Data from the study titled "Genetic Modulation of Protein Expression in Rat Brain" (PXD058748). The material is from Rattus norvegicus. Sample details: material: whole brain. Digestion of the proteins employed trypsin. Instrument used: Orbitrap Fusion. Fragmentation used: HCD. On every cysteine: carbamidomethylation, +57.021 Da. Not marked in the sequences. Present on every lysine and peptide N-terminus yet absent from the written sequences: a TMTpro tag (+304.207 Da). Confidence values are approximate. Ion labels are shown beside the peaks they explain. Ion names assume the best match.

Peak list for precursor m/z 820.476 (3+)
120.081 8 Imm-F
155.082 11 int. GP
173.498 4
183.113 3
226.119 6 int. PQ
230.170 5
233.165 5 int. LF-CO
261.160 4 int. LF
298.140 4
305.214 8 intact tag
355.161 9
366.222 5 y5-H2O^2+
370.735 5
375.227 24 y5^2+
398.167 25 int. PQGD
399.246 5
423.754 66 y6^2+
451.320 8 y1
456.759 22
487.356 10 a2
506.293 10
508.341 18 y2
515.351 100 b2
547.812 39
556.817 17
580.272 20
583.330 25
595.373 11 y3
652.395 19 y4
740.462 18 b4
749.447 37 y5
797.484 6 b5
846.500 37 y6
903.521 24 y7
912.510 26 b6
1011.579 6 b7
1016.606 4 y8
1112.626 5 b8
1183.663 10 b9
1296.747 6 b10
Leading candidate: PLPQGDVTALFLGPPGSGK, 0.99
Modified residues: only the fixed ones
Theoretical neutral mass: 2458.4081 Da
Share of listed intensity explained: 75%
Bonds covered: 16 of 18